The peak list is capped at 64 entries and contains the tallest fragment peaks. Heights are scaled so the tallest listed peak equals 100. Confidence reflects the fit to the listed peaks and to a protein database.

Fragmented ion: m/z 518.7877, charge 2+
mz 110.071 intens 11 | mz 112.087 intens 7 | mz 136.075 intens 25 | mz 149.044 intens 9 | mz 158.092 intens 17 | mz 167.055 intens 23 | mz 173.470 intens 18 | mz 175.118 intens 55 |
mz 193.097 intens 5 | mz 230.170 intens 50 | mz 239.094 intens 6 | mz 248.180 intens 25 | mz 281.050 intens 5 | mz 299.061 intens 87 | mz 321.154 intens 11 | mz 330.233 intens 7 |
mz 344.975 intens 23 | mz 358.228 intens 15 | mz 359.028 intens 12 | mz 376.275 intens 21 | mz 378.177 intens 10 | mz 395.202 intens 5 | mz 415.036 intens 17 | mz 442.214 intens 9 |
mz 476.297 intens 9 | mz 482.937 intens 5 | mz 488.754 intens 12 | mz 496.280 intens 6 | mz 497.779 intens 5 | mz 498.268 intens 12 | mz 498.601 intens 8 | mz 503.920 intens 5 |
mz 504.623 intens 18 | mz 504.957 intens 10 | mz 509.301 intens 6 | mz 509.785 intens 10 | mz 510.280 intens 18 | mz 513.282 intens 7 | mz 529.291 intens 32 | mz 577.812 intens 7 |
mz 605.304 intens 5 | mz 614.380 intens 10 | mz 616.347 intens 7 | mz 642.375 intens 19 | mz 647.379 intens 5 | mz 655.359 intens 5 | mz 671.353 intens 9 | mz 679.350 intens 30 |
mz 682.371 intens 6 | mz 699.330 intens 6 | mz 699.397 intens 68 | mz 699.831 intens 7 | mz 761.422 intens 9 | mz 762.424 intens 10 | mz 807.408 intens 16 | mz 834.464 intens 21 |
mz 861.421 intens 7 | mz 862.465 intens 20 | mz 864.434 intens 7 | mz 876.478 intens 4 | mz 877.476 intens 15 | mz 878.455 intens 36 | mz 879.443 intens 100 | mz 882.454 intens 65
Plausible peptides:
1) (+229.16)-QGNLGYR, near certain, 98%
Modified residues: a TMT 6/10/11-plex tag on the N-terminus; Formula: C42[13C]4H74N13[15N]O13; Theoretical neutral mass: 1035.5664 Da; Explained intensity: 39%; Backbone bonds with an ion: 5 of 6; Organism: Chaetomium thermophilum
Ions assigned:
175.12: y1+ +R
395.20: y3+ +GY
679.35: y6+ +GNL
358.23: b1+ +(+229.16)-Q
529.29: b3+ +GN
642.38: b4+ +L
699.40: b5+ +G
862.47: b6+ +Y
158.09: y1-NH3+
321.15: y2-NH3+
378.18: y3-NH3+
605.30: y5-NH3+
682.37: b5-NH3+
330.23: a1+
614.38: a4+
834.46: a6+
509.79: prec-H2O++
510.28: prec-NH3++
112.09: immonium R-NH3
136.08: immonium Y
230.17: tag ion

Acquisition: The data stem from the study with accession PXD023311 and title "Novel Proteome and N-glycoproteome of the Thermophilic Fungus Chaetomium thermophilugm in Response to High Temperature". The specimen is from Thermochaetoides thermophila. Digest: trypsin. The peptide ions were fragmented by HCD; the mass spectrometer was Q Exactive Plus.